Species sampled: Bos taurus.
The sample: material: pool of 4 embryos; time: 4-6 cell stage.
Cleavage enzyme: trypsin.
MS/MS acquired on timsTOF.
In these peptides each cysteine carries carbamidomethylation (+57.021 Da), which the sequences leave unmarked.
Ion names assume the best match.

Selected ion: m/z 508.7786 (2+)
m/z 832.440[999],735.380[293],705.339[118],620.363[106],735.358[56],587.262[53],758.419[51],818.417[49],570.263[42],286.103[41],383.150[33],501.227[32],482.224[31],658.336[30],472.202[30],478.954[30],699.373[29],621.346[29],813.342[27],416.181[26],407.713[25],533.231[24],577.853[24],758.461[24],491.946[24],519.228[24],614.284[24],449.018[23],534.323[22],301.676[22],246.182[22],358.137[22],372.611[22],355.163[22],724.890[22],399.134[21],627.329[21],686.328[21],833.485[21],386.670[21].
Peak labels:
mz,ion
246.182,y2
301.676,y6-H2O(2+)
407.713,y8-H2O(2+)
620.363,y6
735.380,y7
832.440,y8
Candidate peptides:
  ALPDSTVSVK	0.90
Error: -12.1 ppm | Bond coverage: 4 of 9 | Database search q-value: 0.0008 | Measured neutral mass: 1015.543 Da | Stretches of unproven order: A1-L2, S5-S8, V9-K10